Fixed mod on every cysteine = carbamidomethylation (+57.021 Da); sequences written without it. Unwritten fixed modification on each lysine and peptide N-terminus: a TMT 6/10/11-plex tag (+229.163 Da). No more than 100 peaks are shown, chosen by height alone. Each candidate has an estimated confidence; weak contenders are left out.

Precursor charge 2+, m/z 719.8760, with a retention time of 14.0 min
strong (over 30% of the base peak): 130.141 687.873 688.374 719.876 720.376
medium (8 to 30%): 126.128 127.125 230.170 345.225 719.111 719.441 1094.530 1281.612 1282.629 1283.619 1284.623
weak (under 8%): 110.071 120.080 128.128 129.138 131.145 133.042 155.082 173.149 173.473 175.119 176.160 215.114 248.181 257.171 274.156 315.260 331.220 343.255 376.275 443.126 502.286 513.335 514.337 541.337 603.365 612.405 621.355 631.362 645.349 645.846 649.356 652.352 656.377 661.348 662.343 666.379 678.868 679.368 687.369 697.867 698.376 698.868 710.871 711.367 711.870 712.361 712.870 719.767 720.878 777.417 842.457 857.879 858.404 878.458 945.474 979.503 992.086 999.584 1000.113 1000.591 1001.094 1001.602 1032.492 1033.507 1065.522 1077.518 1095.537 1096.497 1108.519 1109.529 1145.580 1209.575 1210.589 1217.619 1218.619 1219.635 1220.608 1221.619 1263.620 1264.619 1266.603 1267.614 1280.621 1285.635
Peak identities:
175.119,y1 +R
345.225,y3 +LG
1108.519,y10
331.220,b1 +T
502.286,b3 +GN
649.356,b4 +F
777.417,b5 +Q
878.458,b6 +T
979.503,b7 +T
1094.530,b8 +D
1264.619,b10 +LG
215.114,y2-NH3
1077.518,b8-NH3
621.355,a4
710.871,parent-H2O^2
711.367,parent-NH3^2
719.876,parent^2
120.080,Imm-F
230.170,intact tag
126.128,reporter
127.125,reporter
128.128,reporter
129.138,reporter
130.141,reporter
131.145,reporter
711.870,parent-NH3^2 isotope
720.376,parent^2 isotope
720.878,parent^2 2nd isotope
1095.537,b8 isotope
1109.529,y10 isotope
Top hit: TGNFQTTDLGR [high]
PTMs: only the fixed ones | Molecular formula: C58[13C]4H100N17[15N]O21 | Precursor mass error: -2.8 ppm | Bonds covered: 8 of 10 | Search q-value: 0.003

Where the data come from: Derived from Chlamydomonas reinhardtii. Conditions of this sample: material: extracellular vesicles from culture medium. For digestion, trypsin was used. Spectra were acquired by HCD fragmentation; the instrument was Orbitrap Fusion.